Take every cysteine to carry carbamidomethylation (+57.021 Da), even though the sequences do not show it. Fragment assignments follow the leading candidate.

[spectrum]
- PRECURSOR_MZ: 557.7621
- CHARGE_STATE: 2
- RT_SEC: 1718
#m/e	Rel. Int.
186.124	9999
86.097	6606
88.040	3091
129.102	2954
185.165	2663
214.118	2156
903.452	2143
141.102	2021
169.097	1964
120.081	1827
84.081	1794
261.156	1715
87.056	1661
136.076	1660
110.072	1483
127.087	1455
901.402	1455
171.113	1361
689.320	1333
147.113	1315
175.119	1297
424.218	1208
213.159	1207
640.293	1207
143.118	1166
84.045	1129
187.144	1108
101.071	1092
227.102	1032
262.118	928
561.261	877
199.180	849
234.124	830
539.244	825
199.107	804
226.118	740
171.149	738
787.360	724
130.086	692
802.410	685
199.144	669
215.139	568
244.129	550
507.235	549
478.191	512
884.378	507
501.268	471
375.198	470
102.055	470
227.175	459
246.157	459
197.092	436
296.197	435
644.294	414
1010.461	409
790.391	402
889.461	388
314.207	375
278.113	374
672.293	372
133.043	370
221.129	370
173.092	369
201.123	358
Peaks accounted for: imm K-17 (84.08), a1 (87.06), imm D (88.04), imm F (120.08), y1-18 (129.10), y1-17 (130.09), imm Y (136.08), y1 (147.11), a2 (186.12), b2-17 (197.09), b2 (214.12), y2-17 (244.13), y2 (261.16), y3 (424.22), int. NFTD (478.19), y4 (539.24), y5 (640.29), y6 (787.36), y7-17 (884.38), y7 (901.40)
Call: NVNFTDYNK
Conf.: 0.99
Other possibilities: nothing close
Modifications: none
Elemental formula: C49H71N13O17
Monoisotopic mass: 1113.5091 Da
Precursor error: +0.5 ppm
Share of listed intensity explained: 45%
Bond coverage: 7 of 8
Protein match: NADH dehydrogenase subunit 11 (nad11-b, F1DGQ3)
Protein positions: 359-367
Protein's organism: Phaeodactylum tricornutum
Residues the ladder does not order: N1-V2
Probable second peptide in the scan: LVTLQADEAR (2+, m/z 558.31): y1 (175.12), b2 (213.16), y2 (246.16), b3 (314.21), y3 (375.20), y5 (561.26), y6 (689.32), y8 (903.45)

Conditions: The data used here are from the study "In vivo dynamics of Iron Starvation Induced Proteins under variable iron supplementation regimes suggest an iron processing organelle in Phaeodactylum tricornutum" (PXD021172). The sample was sourced from Phaeodactylum tricornutum. The study follows the in vivo localisation of fluorescently tagged iron starvation induced proteins in the diatom Phaeodactylum tricornutum under different iron sources and iron status. A global proteomic analysis compared iron-deficient cells with iron-deficient cells exposed to the siderophore-analogue gallium-desferrichrome (Ga(III)-DFCH) to identify cellular responses to siderophores. Recorded for this sample: material: cells. Protease used: trypsin. Instrument: Q Exactive Plus.